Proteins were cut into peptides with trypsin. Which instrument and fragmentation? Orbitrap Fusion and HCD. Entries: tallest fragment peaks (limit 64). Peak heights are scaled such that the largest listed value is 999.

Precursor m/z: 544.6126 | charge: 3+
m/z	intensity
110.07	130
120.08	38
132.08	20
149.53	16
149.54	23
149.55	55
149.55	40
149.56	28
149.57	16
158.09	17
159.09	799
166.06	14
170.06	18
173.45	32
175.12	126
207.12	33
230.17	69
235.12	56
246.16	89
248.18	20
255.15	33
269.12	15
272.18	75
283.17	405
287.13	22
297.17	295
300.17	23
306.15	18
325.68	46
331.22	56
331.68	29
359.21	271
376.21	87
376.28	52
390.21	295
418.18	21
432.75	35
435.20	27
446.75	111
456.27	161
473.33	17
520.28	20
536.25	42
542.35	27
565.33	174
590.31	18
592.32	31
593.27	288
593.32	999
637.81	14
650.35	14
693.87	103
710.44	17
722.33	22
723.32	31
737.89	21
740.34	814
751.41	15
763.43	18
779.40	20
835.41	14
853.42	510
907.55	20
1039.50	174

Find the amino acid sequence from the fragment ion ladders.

Precursor at m/z 544.6126 and 3+, hence neutral mass 1630.816 Da.

y series | from C-terminus | start H2O + H+ (19.018):
y1 175.12: +156.10 = R
y3 435.20: +260.08 = tentatively E + M, order unknown
y4 536.25: +101.05 = T
y5 593.27: +57.02 = G
y6 740.34: +147.07 = F
y7 853.42: +113.08 = L/I
y8 1039.50: +186.08 = W
What remains between the final y ion and the whole peptide (MH+)? 592.32 = a gap of unknown composition

b ladder, starting at 1.007 for a proton, read from the N-terminus:
b1 359.21: +358.20 = E with the terminal +229.16
b2 456.27: +97.06 = P
b3 593.32: +137.05 = H
b4 779.40: +186.08 = W

What the steps support is (tmt)-EPHWLFGT(260.08 Da)R; they leave the rest open. Any L could be I.

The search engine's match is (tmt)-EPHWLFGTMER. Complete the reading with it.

ME weighs 260.083, for the gap of 260.08.
Whole peptide: calculated 1630.813 Da, measured 1630.816.

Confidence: almost certain, 99%
Fragment assignments: {"593.32": "b3", "740.34": "y6", "159.09": "imm(W)", "853.42": "y7", "390.21": "b4^2", "297.17": "b3^2", "593.27": "y5", "359.21": "b1", "1039.50": "y8", "565.33": "a3", "456.27": "b2", "110.07": "imm(H)", "175.12": "y1", "446.75": "b5^2", "272.18": "int. WL-28", "230.17": "cleaved tag", "235.12": "int. PH", "331.22": "a1", "536.25": "y4", "120.08": "imm(F)", "207.12": "int. PH-28", "723.32": "y6-17", "435.20": "y3", "300.17": "int. WL", "722.33": "y6-18", "287.13": "y2-17", "418.18": "y3-17", "779.40": "b4", "520.28": "b6^2", "306.15": "int. FGT", "590.31": "b8-18^2", "158.09": "y1-17", "751.41": "a4", "835.41": "y7-18"}